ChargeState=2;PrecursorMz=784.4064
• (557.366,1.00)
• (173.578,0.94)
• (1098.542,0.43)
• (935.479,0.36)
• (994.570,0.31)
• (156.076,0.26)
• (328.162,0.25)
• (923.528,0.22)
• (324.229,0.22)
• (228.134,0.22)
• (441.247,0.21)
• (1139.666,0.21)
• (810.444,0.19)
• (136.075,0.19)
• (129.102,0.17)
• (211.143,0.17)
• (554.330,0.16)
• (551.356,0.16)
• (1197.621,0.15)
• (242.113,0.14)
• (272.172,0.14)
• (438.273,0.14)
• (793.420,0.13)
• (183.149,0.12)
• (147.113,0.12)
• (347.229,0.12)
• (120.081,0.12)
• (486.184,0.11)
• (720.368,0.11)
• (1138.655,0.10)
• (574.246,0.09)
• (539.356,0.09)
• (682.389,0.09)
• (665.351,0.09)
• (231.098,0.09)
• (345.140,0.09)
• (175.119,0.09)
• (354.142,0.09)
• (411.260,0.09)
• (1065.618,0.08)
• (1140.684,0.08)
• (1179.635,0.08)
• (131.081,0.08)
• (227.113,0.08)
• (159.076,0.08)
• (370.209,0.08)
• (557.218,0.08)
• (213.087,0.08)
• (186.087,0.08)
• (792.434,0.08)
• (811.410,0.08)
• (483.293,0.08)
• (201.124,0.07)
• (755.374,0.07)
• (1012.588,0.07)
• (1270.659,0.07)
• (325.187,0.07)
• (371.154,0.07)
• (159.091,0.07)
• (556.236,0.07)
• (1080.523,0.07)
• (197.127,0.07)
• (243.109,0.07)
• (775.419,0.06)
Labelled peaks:
131.081  a2
156.076  y1
159.076  b2
227.113  y2
242.113  b3-H2O
328.162  y3
345.140  internal-TEN
370.209  internal-IQQ
371.154  b4-H2O
441.247  y4
483.293  internal-IQQL
486.184  b5-NH3
554.330  y5
556.236  b6-H2O
557.218  b6-NH3
574.246  b6
665.351  y6-NH3
682.389  y6
792.434  y7-H2O
793.420  y7-NH3
810.444  y7
923.528  y8
994.570  y9
1065.618  y10
1179.635  y11
Top candidate: SATENAAIQQLITAH
Estimated probability: 99%
Modified residues: none
Mass error: -1.2 ppm
Matched intensity: 33%
Species: Mus musculus

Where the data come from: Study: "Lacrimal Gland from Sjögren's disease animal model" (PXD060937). The biological source of the sample is Mus musculus. Sample conditions: material: lacrimal gland; strain: NOR/LtJ (NOD-derived); health: Sjögren's disease model (dry eye); time: 38 weeks of age; extract: urea lysate, S-Trap tryptic digest. Cleavage enzyme: trypsin. Recorded with HCD fragmentation (instrument: Orbitrap Fusion ETD).